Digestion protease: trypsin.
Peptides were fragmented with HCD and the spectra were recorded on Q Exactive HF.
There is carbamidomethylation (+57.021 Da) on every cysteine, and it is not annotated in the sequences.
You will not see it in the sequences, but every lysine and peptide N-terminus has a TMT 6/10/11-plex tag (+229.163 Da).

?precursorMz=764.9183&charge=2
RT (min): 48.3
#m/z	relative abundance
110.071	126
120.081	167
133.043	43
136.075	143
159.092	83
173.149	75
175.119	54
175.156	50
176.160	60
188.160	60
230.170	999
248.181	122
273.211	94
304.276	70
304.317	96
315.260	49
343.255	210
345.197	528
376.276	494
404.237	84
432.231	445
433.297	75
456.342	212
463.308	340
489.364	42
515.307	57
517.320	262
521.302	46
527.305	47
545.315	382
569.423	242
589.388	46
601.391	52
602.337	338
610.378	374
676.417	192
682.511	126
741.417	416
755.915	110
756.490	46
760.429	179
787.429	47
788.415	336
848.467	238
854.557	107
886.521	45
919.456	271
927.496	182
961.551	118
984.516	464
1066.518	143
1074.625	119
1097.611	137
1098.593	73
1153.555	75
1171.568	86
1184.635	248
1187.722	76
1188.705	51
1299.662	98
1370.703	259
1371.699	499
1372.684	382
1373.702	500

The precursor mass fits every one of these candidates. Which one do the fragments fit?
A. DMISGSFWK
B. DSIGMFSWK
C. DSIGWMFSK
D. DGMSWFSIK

Option C: DSIGWMFSK. Matched b and y ions: 5 for A, 10 for B, 16 for C and 5 for D.

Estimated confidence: confident
Peak annotations:
120.081,imm. F
159.092,imm. W
230.170,intact tag
345.197,b1+
376.276,y1+
404.237,a2+
432.231,b2+
463.308,y2+
517.320,a3+
527.305,b3-H2O+
545.315,b3+
602.337,b4+
610.378,y3+
741.417,y4+
755.915,prec-H2O++
788.415,b5+
919.456,b6+
927.496,y5+
984.516,y6+
1066.518,b7+
1097.611,y7+
1153.555,b8+
1184.635,y8+